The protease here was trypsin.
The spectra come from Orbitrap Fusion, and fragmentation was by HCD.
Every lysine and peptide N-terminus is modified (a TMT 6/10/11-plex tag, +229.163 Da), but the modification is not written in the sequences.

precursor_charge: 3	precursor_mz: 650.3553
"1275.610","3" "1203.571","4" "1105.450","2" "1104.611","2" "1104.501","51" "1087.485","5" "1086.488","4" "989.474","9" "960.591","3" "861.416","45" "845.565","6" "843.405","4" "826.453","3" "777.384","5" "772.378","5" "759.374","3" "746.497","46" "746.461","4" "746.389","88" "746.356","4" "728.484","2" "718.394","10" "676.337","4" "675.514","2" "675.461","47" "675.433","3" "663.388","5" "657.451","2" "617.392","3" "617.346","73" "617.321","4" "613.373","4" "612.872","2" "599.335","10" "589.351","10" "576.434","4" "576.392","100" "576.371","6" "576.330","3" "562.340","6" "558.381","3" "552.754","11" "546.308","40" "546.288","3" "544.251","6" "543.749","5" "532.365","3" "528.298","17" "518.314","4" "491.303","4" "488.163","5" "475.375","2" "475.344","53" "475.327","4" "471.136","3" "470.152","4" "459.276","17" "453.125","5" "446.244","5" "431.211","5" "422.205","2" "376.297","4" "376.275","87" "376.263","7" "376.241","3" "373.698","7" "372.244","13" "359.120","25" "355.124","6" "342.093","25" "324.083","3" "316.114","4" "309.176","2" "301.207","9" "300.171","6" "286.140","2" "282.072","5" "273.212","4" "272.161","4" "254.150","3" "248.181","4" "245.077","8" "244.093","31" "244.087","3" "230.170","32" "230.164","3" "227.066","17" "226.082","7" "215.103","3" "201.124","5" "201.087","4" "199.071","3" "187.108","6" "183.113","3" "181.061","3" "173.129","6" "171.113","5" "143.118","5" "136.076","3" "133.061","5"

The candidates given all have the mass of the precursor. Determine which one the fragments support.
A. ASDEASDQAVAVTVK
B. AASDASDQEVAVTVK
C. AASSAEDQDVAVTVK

C, which is AASSAEDQDVAVTVK.

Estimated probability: 99%
Peaks accounted for: {"576.392": "y_3", "746.389": "b_6", "376.275": "y_1", "617.346": "b_5", "475.344": "y_2", "1104.501": "b_9", "675.461": "y_4", "746.497": "y_5", "861.416": "b_7", "546.308": "b_4", "230.170": "whole tag", "244.093": "DQ internal", "359.120": "DQD internal", "459.276": "b_3", "227.066": "ED-H2O internal", "528.298": "b_4-H2O", "372.244": "b_2", "599.335": "b_5-H2O", "718.394": "a_6", "589.351": "a_5", "301.207": "b_1", "989.474": "b_8", "245.077": "ED internal", "173.129": "VT-CO internal", "845.565": "y_6", "187.108": "DV-CO internal", "488.163": "EDQD internal", "143.118": "VA-CO internal", "201.124": "VT internal", "171.113": "VA internal", "273.212": "a_1", "1203.571": "b_10", "518.314": "a_4", "201.087": "AE internal", "843.405": "b_7-H2O", "316.114": "AED internal", "1086.488": "b_9-H2O", "272.161": "AVT internal", "960.591": "y_7", "215.103": "DV internal", "254.150": "AVT-H2O internal", "558.381": "y_3-H2O", "183.113": "VT-H2O internal", "657.451": "y_4-H2O", "286.140": "DVA internal", "728.484": "y_5-H2O"}